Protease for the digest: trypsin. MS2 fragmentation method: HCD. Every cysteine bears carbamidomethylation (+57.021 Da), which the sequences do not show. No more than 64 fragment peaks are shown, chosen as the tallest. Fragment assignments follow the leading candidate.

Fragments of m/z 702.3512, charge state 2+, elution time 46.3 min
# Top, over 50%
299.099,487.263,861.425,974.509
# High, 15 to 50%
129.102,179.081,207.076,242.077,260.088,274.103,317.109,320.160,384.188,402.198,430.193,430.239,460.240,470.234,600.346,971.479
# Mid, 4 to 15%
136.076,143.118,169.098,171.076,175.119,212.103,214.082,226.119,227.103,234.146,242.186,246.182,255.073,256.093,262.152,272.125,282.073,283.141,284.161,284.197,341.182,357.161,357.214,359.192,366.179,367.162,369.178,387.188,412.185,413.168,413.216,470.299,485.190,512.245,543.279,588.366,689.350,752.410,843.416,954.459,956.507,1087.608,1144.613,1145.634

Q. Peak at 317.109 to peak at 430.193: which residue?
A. The gap comes to 113.084. The residue that fits is leucine or isoleucine (L/I), residue mass 113.084.

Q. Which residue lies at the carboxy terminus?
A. It is arginine (R).

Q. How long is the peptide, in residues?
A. Peptide length = 13 residues.

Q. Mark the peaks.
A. 175.119 = y1, 262.152 = y2, 430.239 = y4, 487.263 = y5, 600.346 = y6, 861.425 = y8, 974.509 = y9, 1144.613 = y11, 260.088 = b2, 317.109 = b3, 430.193 = b4, 543.279 = b5, 413.216 = y4-NH3, 470.234 = y5-NH3, 843.416 = y8-H2O, 956.507 = y9-H2O, 242.077 = b2-H2O, 299.099 = b3-H2O, 412.185 = b4-H2O, 413.168 = b4-NH3, 402.198 = a4, 169.098 = int(PA), 226.119 = int(GPA), 284.197 = int(GII)

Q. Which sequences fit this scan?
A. (+43.01)-N(+0.98)TGIICTIGPASR (secure, 99%)

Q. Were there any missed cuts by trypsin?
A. None present.

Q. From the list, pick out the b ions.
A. b2, b3, b4 and b5.

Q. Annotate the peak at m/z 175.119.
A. The annotation at m/z 175.119 is y1, which stands for the last residue (R), charge 1+.

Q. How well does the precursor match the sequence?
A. From the calculated m/z, 702.3510, an error of +0.3 ppm follows.